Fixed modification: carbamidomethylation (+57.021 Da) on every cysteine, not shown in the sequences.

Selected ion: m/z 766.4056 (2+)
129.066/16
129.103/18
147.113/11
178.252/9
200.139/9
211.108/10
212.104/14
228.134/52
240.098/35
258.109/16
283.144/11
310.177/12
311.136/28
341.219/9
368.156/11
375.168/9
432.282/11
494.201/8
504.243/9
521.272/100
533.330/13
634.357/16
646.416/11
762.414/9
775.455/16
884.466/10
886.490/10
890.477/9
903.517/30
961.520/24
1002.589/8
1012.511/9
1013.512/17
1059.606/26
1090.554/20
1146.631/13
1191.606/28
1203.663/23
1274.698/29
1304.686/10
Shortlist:
- EQAGSGVQELTTALK 99%
Modified residues: none
Formula: C64H110N18O25
Monoisotopic mass: 1530.7890 Da
Precursor error: +5.0 ppm
Bond coverage: 11 of 14
Precursor neutral mass: 1530.797 Da
Fragment matches:
129.103: y1-H2O
147.113: y1
240.098: b2-H2O
258.109: b2
311.136: b3-H2O
368.156: b4-H2O
432.282: y4
533.330: y5
646.416: y6
775.455: y7
886.490: y8-NH3
903.517: y8
1002.589: y9
1059.606: y10
1146.631: y11
1203.663: y12
1274.698: y13

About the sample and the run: The biological material was derived from Moorella thermoacetica ATCC 39073. Conditions of this sample: strain: ATCC 39073. The protease here was trypsin. Fragment spectra were generated by HCD and measured on Orbitrap Fusion Lumos.